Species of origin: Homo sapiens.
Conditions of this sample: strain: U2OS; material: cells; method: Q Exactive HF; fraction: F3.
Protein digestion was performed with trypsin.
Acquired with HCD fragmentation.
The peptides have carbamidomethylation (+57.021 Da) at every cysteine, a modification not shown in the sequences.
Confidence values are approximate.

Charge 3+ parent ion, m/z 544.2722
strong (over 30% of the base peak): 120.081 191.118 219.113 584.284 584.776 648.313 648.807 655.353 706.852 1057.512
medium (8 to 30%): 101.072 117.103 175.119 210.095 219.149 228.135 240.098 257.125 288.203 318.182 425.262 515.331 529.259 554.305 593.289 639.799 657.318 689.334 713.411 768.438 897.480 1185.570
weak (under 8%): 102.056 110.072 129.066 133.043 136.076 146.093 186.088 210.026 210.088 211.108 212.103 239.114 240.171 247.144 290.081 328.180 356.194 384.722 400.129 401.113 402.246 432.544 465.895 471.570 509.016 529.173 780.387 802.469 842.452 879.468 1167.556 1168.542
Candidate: AFVQQCELTEHLR, 0.99
Modified residues: only the fixed ones
Precursor mass error: +0.9 ppm
Protein: Zinc finger protein 425 (ZNF425, Q6IV72)
Species: Homo sapiens
Order not shown by the fragments: none
Peak annotations:
- Q immonium, 101.072
- E immonium, 102.056
- H immonium, 110.072
- F immonium, 120.081
- C(cam) immonium, 133.043
- y1, 175.119
- a2, 191.118
- b2, 219.113
- internal FV-CO, 219.149
- internal VQ, 228.135
- internal FV, 247.144
- internal QQ, 257.125
- y2, 288.203
- internal CE, 290.081
- b3, 318.182
- y5^2+, 328.180
- internal VQQ, 356.194
- y6^2+, 384.722
- y3, 425.262
- y11^3+, 471.570
- y8^2+, 529.259
- y4, 554.305
- y9-H2O^2+, 584.284
- y9-NH3^2+, 584.776
- y9^2+, 593.289
- y10-H2O^2+, 648.313
- y10-NH3^2+, 648.807
- y5, 655.353
- y10^2+, 657.318
- y11^2+, 706.852
- y6, 768.438
- y12^2+, 780.387
- y7-H2O, 879.468
- y7, 897.480
- y8, 1057.512
- y9-H2O, 1167.556
- y9-NH3, 1168.542
- y9, 1185.570